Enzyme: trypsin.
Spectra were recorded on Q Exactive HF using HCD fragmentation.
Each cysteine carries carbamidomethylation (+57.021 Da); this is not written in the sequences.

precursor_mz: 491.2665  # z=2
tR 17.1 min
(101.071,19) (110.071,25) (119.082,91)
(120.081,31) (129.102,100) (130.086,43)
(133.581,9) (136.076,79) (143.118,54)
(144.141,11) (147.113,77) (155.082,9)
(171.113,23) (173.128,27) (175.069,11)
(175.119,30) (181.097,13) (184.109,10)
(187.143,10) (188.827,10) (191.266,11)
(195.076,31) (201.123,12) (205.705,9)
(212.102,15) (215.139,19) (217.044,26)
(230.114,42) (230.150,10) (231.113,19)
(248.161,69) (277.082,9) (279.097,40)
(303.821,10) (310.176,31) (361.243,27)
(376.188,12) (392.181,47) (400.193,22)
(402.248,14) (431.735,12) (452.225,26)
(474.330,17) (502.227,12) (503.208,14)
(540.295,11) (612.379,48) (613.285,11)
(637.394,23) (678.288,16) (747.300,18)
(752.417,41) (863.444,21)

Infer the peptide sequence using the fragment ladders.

The precursor's neutral mass is 980.518 Da, given m/z 491.2665 and charge 2+.

Series: y; read from: C-terminus; start: water plus a proton (19.018):
y1 147.113: +128.095 = K
y2 248.161: +101.048 = T
y3 361.243: +113.082 = L/I
y4 474.330: +113.087 = L/I
y5 637.394: +163.064 = Y
y6 752.417: +115.023 = D
Subtract the last y ion from the whole peptide (MH+): 229.11 = a gap that may be Q + T (this step gives no order)

Together the steps give <gap 229.11>DYLLTK, with each open stretch written as its mass. Read L as L or I.

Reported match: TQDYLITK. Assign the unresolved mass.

- TQ: calculated 229.106, observed 229.11
The peptide's calculated mass is 980.518 Da.

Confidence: 99%
Peak annotations: 147.113 y1, 248.161 y2, 361.243 y3, 474.330 y4, 637.394 y5, 752.417 y6, 230.114 b2, 129.102 y1-H2O, 130.086 y1-NH3, 230.150 y2-H2O, 863.444 y7-NH3, 431.735 y7-H2O++, 212.102 b2-H2O, 392.181 DYL internal, 101.071 Imm-Q, 136.076 Imm-Y